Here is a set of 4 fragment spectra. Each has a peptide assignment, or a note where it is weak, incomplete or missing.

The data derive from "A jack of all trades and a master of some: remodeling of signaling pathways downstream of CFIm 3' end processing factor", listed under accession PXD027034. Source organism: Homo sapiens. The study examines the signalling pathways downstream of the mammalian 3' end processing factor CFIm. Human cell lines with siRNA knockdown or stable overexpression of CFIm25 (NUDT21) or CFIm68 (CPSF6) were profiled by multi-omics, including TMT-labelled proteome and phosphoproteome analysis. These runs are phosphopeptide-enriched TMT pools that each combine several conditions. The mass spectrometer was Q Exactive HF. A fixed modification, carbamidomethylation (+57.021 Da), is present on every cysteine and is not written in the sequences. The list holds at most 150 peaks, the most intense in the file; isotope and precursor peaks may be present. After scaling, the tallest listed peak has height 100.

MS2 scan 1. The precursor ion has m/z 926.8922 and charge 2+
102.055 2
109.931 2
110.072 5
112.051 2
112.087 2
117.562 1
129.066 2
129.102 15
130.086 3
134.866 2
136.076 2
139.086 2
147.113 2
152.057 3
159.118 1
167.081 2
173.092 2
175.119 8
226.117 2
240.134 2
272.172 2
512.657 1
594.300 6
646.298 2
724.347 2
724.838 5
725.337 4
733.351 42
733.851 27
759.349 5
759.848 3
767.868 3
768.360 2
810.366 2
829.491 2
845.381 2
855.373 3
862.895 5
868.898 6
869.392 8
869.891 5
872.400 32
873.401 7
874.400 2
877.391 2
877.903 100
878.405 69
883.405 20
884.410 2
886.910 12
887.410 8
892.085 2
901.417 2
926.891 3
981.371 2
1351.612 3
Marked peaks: no ion series assigned
Top hit: not identified
Neutral mass: 1851.770 Da

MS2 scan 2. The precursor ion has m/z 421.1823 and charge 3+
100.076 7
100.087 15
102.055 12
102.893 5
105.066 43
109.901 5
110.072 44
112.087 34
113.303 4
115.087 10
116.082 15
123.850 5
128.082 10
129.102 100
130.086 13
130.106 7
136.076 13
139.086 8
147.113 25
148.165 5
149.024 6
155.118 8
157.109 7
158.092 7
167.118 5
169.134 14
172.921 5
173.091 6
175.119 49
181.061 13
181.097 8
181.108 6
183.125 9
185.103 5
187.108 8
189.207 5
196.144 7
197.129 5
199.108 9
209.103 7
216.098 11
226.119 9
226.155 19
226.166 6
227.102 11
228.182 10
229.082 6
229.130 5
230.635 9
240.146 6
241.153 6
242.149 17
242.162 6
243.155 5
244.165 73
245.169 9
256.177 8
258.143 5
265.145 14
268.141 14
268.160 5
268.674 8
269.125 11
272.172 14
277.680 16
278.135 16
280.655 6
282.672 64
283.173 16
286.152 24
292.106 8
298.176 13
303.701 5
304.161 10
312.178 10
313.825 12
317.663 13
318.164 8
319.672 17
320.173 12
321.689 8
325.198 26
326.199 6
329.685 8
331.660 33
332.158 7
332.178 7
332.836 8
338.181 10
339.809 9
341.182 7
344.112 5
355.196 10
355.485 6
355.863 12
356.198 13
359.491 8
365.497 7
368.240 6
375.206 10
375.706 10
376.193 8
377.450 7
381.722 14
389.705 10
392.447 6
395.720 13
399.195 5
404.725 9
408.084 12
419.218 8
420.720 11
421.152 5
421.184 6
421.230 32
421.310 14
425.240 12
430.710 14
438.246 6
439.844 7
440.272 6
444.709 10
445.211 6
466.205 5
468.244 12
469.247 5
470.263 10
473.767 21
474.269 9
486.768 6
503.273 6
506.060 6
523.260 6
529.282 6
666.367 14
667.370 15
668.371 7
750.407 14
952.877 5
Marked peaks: no ion series assigned
Top hit: no reliable match
Neutral mass: 1260.525 Da

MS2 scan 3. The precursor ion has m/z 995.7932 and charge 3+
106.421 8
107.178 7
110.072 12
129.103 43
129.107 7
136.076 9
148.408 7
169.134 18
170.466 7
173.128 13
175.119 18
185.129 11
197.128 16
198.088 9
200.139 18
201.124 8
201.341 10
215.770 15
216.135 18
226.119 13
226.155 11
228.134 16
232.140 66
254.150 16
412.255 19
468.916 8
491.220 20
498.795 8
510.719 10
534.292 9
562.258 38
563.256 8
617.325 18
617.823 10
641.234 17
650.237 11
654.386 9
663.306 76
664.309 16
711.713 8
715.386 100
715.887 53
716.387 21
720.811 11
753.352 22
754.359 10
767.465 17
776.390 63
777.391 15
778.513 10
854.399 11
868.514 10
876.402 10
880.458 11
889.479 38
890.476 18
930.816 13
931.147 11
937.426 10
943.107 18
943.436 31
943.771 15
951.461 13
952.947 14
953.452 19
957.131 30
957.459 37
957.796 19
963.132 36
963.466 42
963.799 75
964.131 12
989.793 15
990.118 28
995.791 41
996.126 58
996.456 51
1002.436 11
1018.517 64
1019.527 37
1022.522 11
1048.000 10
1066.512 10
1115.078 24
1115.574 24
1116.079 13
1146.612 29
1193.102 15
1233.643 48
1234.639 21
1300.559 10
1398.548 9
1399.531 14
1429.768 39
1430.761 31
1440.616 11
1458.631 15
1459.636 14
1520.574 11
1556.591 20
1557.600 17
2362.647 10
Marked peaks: y1 +R 175.119, y2 +G 232.140, y5 +GSD 491.220, y6 +A 562.258, y7 +T 663.306, y8 +L 776.390, y9 +L 889.479, y10 +E 1018.517, y11 +K 1146.612, y12 +S 1233.643, y12++ 617.325, y14 +PV 1429.768, y14++ 715.386, y18++ 880.458, y22++ 1115.078, y27+++ 943.107, y24-H3PO4++ 1193.102, b15-H3PO4 1458.631, a3 228.134, prec-H3PO4+++ 963.132, prec-H2O+++ 989.793, prec+++ 995.791, internal VP-CO 169.134, internal VP 197.128, internal SK 216.135, internal GVP 254.150, internal PVSK 412.255, internal PVSKEL 654.386, y6 isotope 563.256, y12++ isotope 617.823, y7 isotope 664.309, y14++ isotope 715.887, y14++ 2nd isotope 716.387, y8 isotope 777.391, y9 isotope 890.476, y27+++ isotope 943.436, y27+++ 2nd isotope 943.771, prec-H3PO4+++ isotope 963.466, prec-H3PO4+++ 2nd isotope 963.799, prec-H3PO4+++ 3rd isotope 964.131, prec-H2O+++ isotope 990.118, prec+++ isotope 996.126, prec+++ 2nd isotope 996.456, y10 isotope 1019.527, y22++ isotope 1115.574, y22++ 2nd isotope 1116.079, y12 isotope 1234.639, y14 isotope 1430.761, b15-H3PO4 isotope 1459.636
Top hit: ASPSCSS(+79.97)PTRDSSGVPVSKELLTAGSDGR
Chance of being right: 65%
Other contenders: ASPSCS(+79.97)SPTRDSSGVPVSKELLTAGSDGR (20%); AS(+79.97)PSCSSPTRDSSGVPVSKELLTAGSDGR (10%)
Positional isomers that this scan does not fully resolve.
Neutral mass: 2984.358 Da

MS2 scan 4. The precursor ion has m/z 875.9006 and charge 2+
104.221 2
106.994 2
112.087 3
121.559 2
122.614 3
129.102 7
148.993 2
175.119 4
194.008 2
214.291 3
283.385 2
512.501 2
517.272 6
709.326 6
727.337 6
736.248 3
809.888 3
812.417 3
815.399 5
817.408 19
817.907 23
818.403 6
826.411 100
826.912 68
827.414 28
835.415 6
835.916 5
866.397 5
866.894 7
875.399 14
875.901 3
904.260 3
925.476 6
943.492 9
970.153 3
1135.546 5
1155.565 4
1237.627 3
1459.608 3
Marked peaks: no ion series assigned
Top hit: no confident match
Neutral mass: 1749.787 Da